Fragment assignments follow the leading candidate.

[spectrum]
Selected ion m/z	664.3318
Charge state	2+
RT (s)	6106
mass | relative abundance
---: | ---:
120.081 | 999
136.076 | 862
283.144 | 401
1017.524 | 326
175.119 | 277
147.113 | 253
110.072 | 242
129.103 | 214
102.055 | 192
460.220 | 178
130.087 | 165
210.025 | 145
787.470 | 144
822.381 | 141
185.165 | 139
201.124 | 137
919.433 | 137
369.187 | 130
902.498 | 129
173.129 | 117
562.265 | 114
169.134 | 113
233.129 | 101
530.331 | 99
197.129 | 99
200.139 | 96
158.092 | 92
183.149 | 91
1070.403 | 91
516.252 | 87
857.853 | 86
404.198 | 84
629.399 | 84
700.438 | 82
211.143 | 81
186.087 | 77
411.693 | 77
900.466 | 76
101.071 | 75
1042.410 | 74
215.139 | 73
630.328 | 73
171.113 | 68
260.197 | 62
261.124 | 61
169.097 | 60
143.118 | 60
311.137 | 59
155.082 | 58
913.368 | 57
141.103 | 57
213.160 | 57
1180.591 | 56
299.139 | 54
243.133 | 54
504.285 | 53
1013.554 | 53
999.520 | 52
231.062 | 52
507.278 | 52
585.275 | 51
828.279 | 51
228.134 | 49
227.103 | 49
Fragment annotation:
y_1 175.119
y_4 530.331
y_5 629.399
y_6 700.438
y_7 787.470
y_8 902.498
y_9 1017.524
y_10 1180.591
b_2 311.137
y_1-NH3 158.092
y_9-H2O 999.520
a_2 283.144
internal AV-CO 143.118
internal AV 171.113
internal VL-CO 185.165
internal VL 213.160
internal IE-CO 215.139
internal DD 231.062
internal IE 243.133
Imm-E 102.055
Imm-F 120.081
Imm-Y 136.076
Sequences that fit: {"FYDDSAVLIER": 0.99}
Mods: none
Elemental formula: C60H90N14O20
Calculated mass: 1326.6456 Da
Bonds covered: 8 of 10
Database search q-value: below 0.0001
Protein match: DUF4440 domain-containing protein (C39D10.8, Q95QR7)
Order taken from the database: L8-E10

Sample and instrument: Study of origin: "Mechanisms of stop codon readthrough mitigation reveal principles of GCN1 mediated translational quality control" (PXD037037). The study's record names Caenorhabditis elegans and Homo sapiens. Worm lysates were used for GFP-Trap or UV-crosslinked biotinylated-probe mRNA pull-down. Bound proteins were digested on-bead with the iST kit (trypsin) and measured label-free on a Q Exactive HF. enzyme=trypsin. MS2 spectra: HCD, acquired on Q Exactive HF.